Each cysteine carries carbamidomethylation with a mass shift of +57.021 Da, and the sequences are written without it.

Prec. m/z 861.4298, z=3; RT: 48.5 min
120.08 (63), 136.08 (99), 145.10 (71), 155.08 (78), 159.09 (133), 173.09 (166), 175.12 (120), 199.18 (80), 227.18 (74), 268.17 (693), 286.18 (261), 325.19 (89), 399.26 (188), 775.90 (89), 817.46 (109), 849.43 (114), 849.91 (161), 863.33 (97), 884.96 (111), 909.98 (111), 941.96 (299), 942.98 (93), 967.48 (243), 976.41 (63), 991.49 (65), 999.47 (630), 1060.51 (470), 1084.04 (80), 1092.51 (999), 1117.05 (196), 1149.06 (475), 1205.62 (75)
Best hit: ATILWDNAFSEM[Oxidation]DRVPFVVAER
Estimated confidence: highly likely
PTMs: oxidation on M12
Intensity explained: 81%
Protein's organism: Homo sapiens
Measured neutral mass: 2581.268 Da
Fragment assignments:
mz,ion
120.08,F immonium
145.10,a(2)
155.08,b(2)-H2O
159.09,W immonium
173.09,b(2)
175.12,y(1)
199.18,internal IL-CO
227.18,internal IL
268.17,b(3)-H2O
286.18,b(3)
399.26,b(4)
817.46,y(7)
941.96,y(16)++
967.48,y(17)-CH4SO++
999.47,y(17)++
1060.51,y(18)-CH4SO++
1092.51,y(18)++
1117.05,y(19)-CH4SO++
1149.06,y(19)++

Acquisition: Material from Homo sapiens was analysed. The digesting enzyme was trypsin. Tandem mass spectra were obtained by HCD.